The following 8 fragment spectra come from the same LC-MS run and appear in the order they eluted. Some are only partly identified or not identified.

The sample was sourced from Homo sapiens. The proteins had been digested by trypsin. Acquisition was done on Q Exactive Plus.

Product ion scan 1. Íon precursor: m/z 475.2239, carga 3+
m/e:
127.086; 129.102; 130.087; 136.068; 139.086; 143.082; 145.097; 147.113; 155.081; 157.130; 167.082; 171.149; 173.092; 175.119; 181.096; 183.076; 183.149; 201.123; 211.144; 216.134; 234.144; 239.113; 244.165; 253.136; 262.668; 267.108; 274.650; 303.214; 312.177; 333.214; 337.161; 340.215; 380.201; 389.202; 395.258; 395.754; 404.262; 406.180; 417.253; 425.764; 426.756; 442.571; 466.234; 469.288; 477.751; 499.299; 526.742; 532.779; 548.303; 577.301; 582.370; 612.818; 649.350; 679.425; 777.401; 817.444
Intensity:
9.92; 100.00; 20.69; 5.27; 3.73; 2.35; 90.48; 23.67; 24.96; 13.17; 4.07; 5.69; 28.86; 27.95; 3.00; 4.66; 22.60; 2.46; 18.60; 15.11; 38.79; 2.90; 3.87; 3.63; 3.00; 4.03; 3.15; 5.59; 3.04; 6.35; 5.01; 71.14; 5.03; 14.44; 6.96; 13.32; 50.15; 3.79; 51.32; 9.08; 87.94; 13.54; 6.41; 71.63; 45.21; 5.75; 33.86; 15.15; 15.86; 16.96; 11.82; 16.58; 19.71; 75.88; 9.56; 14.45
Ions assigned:
y_1-H2O: 129.10
a_2: 145.10
y_10-H3PO4^2: 477.75
y_2: 234.14
y_10^2: 526.74
b_2: 173.09
b_2-H2O: 155.08
y_1: 147.11
y_1-NH3: 130.09
y_7: 649.35
y_12-H3PO4^2: 577.30
y_13-H3PO4^2: 612.82
y_6: 548.30
a_3: 216.13
y_9-H3PO4: 817.44
y_3: 333.21
int(AQH): 337.16
Top candidate: TAAQHS(ph)VTGSAVSK - near certain

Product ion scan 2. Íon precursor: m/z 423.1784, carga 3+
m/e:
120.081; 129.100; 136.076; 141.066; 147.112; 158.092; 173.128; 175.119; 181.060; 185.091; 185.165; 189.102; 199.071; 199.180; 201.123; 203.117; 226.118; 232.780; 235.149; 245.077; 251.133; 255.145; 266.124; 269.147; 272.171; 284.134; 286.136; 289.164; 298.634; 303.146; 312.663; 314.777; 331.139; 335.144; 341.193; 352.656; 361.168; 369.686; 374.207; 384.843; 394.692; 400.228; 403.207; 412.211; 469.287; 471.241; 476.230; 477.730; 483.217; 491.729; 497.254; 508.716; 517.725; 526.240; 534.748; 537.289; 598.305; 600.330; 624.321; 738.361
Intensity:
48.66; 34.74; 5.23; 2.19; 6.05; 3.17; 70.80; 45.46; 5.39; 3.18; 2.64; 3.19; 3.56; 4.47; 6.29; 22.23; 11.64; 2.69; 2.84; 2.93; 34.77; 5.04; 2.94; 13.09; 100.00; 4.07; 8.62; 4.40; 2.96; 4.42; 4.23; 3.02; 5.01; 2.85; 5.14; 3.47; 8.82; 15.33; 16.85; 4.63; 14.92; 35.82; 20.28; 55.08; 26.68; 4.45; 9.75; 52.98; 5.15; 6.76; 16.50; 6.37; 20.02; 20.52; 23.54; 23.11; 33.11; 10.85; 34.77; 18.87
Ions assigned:
y_2: 272.17
y_8-H3PO4^2: 477.73
imm. F: 120.08
y_1: 175.12
y_3: 400.23
y_5: 624.32
y_9-H3PO4^2: 534.75
y_4: 537.29
y_6: 738.36
y_6^2: 369.69
y_4^2: 269.15
int(QP): 226.12
y_6-NH3^2: 361.17
y_2-NH3: 255.15
y_5^2: 312.66
b_2-NH3: 199.07
y_1-NH3: 158.09
int(HQ): 266.12
Top candidate: TNS(ph)FNSHQPR - near certain

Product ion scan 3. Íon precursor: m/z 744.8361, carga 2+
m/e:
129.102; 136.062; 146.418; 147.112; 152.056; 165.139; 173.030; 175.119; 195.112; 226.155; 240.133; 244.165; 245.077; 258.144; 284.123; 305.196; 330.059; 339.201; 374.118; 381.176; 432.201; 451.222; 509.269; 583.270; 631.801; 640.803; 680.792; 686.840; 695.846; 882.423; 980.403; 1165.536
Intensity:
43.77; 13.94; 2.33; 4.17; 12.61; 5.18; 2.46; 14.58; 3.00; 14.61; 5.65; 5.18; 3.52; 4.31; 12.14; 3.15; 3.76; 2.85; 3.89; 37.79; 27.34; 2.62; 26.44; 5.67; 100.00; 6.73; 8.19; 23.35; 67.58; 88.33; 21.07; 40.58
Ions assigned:
y_13-H3PO4^2: 631.80
y_9-H3PO4: 882.42
precursor-H3PO4^2: 695.85
y_12-H3PO4: 1165.54
int(PPAD): 381.18
y_3: 432.20
b_5: 509.27
y_9: 980.40
b_2: 226.16
y_1: 175.12
int(PAD): 284.12
y_13^2: 680.79
y_12-H3PO4^2: 583.27
int(PAA): 240.13
b_3-H2O: 305.20
int(PP): 195.11
Top candidate: KPPADPAAAAS(ph)PC(cam)R - very likely

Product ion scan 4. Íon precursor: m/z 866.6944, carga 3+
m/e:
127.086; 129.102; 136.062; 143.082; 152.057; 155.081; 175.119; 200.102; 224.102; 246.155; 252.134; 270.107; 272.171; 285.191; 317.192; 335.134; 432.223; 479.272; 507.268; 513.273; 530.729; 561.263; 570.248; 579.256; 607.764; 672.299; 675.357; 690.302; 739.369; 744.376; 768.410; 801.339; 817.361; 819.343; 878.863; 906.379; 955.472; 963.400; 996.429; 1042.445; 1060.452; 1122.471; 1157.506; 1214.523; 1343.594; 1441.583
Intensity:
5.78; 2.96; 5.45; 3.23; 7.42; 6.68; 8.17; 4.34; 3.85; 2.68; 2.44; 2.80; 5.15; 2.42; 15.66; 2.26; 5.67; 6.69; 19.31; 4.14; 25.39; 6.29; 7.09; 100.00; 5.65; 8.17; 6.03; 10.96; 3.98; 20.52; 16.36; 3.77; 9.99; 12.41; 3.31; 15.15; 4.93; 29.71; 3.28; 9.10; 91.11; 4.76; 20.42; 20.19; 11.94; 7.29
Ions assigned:
y_11^2: 579.26
y_10: 1060.45
y_9: 963.40
y_10^2: 530.73
b_9-H3PO4: 744.38
y_11: 1157.51
y_12: 1214.52
b_6: 507.27
y_3: 317.19
y_8: 906.38
y_7: 819.34
b_16-H3PO4: 1343.59
y_6: 690.30
y_10-H2O: 1042.45
y_1: 175.12
y_6-H2O: 672.30
b_16: 1441.58
y_11-H2O^2: 570.25
a_6: 479.27
int(PG): 155.08
y_5: 561.26
b_8: 675.36
int(PG-CO): 127.09
y_4: 432.22
y_12^2: 607.76
b_12-H3PO4: 955.47
b_13-H2O: 1122.47
b_3: 200.10
y_7-H2O: 801.34
y_18^2: 878.86
b_11: 996.43
b_2: 143.08
int(DGP): 270.11
y_2: 246.16
int(GPP): 252.13
Top candidate: AAGLGHPAS(ph)PGGSEDGPPGSEEEDAAR - near certain

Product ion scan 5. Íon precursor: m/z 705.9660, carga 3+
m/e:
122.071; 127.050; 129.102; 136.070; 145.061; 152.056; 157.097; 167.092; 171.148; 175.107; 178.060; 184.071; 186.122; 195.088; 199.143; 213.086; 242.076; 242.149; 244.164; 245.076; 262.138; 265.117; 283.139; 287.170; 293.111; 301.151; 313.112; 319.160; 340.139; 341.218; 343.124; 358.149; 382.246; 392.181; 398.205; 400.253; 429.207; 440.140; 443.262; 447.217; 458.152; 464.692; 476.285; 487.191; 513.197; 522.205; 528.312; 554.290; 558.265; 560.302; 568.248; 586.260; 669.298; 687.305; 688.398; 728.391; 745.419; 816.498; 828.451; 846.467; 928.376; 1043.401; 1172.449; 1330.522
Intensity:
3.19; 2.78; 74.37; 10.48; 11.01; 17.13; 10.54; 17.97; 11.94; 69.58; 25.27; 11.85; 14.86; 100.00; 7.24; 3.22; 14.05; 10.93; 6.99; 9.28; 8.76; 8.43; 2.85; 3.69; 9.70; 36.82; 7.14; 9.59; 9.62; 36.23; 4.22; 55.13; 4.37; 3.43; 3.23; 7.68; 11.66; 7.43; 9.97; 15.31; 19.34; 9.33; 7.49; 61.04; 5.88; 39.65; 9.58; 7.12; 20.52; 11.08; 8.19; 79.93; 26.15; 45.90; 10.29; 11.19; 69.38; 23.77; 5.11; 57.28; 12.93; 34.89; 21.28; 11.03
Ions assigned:
b_2: 195.09
b_5: 586.26
y_2: 175.11
y_8: 745.42
b_4: 487.19
y_9: 846.47
b_3: 358.15
b_6: 687.31
b_10-H3PO4^2: 522.21
y_4-H2O: 301.15
b_10-H3PO4: 1043.40
b_6-H2O: 669.30
b_11-H3PO4: 1172.45
a_5: 558.27
a_2: 167.09
y_5: 447.22
int(GK): 186.12
b_9-H3PO4: 928.38
y_5-H2O: 429.21
y_8-NH3: 728.39
y_6: 560.30
b_13-H3PO4: 1330.52
int(GS): 145.06
int(LQ): 242.15
y_2-H2O: 157.10
y_7: 688.40
int(YE): 293.11
b_3-H2O: 340.14
y_4: 319.16
b_9-H3PO4^2: 464.69
int(DE): 245.08
y_3: 262.14
int(YE-CO): 265.12
b_5-H2O: 568.25
int(TGKL): 400.25
y_9-H2O: 828.45
int(TGK): 287.17
int(YEV): 392.18
int(GS-H2O): 127.05
Top candidate: GHYEVTGS(ph)DDETGKLQGSGV - very likely

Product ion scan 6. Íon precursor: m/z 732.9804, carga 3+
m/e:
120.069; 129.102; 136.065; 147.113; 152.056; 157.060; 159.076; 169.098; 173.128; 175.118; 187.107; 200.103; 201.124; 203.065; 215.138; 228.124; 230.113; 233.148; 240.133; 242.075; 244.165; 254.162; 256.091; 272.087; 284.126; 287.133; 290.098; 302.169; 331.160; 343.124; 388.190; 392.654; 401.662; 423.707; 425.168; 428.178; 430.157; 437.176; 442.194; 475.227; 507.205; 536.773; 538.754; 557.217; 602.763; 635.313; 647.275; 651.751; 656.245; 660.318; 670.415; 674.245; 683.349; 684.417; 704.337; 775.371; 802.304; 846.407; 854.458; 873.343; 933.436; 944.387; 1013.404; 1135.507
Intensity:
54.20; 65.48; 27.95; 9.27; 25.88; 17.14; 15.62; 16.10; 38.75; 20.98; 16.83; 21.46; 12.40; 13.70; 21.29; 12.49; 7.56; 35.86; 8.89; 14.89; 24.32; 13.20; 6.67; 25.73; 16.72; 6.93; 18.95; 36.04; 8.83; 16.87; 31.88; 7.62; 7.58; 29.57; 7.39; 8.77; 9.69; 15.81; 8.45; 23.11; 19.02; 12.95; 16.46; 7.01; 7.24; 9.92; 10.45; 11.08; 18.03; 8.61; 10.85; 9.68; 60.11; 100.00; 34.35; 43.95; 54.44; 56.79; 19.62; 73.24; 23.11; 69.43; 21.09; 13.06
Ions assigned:
b_8: 873.34
b_9: 944.39
b_9-H3PO4: 846.41
b_7: 802.30
b_8-H3PO4: 775.37
int(SL-CO): 173.13
y_3-H2O: 302.17
y_2: 233.15
b_7-H3PO4: 704.34
b_8-H3PO4^2: 388.19
b_9-H3PO4^2: 423.71
int(SSD-H2O): 272.09
b_5-H3PO4: 475.23
b_10-H3PO4: 933.44
int(QA): 200.10
y_2-H2O: 215.14
b_10-H2O: 1013.40
b_10-H2O^2: 507.21
int(SSD): 290.10
b_6-H2O: 656.25
int(VS): 187.11
b_2-NH3: 169.10
b_8^2: 437.18
int(AS): 159.08
int(SD): 203.07
b_12-H3PO4: 1135.51
int(SL): 201.12
b_13-H2O^2: 651.75
b_14-H3PO4^2: 647.28
b_6: 674.25
b_8-H2O^2: 428.18
y_7-H2O: 660.32
b_7-H2O^2: 392.65
b_7^2: 401.66
int(TQ): 230.11
int(SAQ): 287.13
Top candidate: KGGS(ph)YTQAASSDSAQGSDVSLT - very likely

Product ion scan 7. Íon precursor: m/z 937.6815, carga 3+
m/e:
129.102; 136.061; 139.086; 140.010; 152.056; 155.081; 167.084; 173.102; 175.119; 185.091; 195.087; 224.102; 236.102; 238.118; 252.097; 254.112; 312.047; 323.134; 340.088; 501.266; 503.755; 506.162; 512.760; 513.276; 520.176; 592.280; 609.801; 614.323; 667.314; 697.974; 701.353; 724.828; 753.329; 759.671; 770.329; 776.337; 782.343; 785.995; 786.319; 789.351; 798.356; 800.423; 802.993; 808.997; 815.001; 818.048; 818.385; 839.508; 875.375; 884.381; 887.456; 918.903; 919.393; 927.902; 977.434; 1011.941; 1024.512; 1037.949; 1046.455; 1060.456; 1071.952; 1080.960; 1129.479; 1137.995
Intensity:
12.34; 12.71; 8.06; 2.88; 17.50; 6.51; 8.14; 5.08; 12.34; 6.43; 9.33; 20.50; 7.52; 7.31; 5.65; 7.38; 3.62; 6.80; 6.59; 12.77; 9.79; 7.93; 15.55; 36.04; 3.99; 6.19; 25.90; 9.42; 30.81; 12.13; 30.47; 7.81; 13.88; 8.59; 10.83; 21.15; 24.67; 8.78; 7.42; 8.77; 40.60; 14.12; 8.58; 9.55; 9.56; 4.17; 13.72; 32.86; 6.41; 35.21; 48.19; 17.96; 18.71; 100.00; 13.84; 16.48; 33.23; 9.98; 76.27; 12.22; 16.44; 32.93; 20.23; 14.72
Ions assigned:
y_18^2: 927.90
y_9: 887.46
y_15^2: 798.36
y_5: 513.28
y_17^2: 884.38
y_10: 1024.51
y_13^2: 667.31
y_7: 701.35
y_12^2: 609.80
y_18-NH3^2: 919.39
y_18-H2O^2: 918.90
y_20-H3PO4^2: 1011.94
y_10^2: 512.76
y_8: 800.42
y_19^2: 977.43
y_1: 175.12
y_10-H2O^2: 503.76
y_6: 614.32
int(GH): 195.09
y_15-H2O^2: 789.35
b_5-H3PO4: 506.16
y_14^2: 724.83
b_3: 340.09
b_2-H2O: 155.08
int(PS): 185.09
y_17-H2O^2: 875.38
Top candidate: ATS(ph)PS(ph)SS(ph)VSGDFDDGHHSVSTPGPSR - long shot or AT(ph)S(ph)PSSS(ph)VSGDFDDGHHSVSTPGPSR - long shot or AT(ph)SPS(ph)SS(ph)VSGDFDDGHHSVSTPGPSR - long shot or ATS(ph)PSS(ph)S(ph)VSGDFDDGHHSVSTPGPSR - long shot
The fragments leave the site open.

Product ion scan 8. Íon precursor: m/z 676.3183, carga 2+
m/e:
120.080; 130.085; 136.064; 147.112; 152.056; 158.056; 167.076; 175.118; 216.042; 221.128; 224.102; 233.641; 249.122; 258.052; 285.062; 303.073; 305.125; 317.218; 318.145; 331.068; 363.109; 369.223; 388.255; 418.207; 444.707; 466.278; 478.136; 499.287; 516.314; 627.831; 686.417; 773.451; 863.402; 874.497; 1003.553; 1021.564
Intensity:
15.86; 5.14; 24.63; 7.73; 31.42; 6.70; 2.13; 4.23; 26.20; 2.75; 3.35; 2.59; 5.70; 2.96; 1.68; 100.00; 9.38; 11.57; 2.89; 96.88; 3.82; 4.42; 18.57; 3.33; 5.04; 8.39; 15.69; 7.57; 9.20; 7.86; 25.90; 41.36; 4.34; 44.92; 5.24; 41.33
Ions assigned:
a_2: 303.07
b_2: 331.07
y_9: 874.50
y_8: 773.45
y_10: 1021.56
imm. Y(ph): 216.04
y_7: 686.42
y_4: 388.26
imm. F: 120.08
b_3: 478.14
y_3: 317.22
y_5: 516.31
y_1: 147.11
y_5-NH3: 499.29
int(FT): 249.12
y_10-H2O: 1003.55
y_1-NH3: 130.09
int(FT-CO): 221.13
Top candidate: SY(ph)FTSGLQAGLK - near certain